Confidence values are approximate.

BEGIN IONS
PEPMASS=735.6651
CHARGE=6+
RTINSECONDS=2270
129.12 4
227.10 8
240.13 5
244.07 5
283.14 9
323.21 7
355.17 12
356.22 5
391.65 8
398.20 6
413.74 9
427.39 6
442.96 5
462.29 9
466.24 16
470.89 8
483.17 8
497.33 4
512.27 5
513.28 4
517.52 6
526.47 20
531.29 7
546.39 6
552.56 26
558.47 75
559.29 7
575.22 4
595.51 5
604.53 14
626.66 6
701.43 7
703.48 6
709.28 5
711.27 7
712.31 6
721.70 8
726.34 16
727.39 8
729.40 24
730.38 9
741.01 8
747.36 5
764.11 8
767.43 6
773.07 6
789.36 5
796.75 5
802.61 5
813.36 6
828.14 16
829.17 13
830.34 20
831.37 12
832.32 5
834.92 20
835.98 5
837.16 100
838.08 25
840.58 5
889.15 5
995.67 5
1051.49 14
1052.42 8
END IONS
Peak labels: [(398.20, "y4"), (497.33, "y5"), (747.36, "y7"), (604.53, "y11^2"), (837.16, "y15^2"), (741.01, "y20^3"), (834.92, "y23^3"), (531.29, "b4"), (413.74, "b7^2"), (462.29, "b8^2"), (1051.49, "b9"), (526.47, "b9^2"), (703.48, "b12^2"), (767.43, "b13^2"), (129.12, "y1-18"), (323.21, "y3-18"), (711.27, "b6-18"), (729.40, "b6 or y7-18")]
Best candidate: MNERPTPPQPEQQQDMPGQTEAMDPRPDHGEHSYVGHGK (0.99)
Mods: none
Molecular formula: C183H278N58O64S3
Calculated monoisotopic mass: 4407.9444 Da
Error: +0.6 ppm
Explained intensity: 37%
Bonds covered: 13 of 38
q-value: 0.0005
Protein match: SDR family oxidoreductase (N4G62_11015, A0ABU5LRJ6)
Protein positions: 1-39
Residues whose order the peaks leave open: M1-R4, P5-P7, P10-Q12, Q14-M16, P17-Q19, T20-D24, P25-D28, H29-H32, S33-Y34, G36-K39

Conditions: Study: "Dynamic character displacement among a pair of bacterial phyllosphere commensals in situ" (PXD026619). The study's record names Rhizobium sp. Leaf68 and Sphingomonas sp. Leaf257. For digestion, trypsin was used. Acquired on Orbitrap Fusion with HCD. The fragment scans are low resolution (about ±0.5 m/z).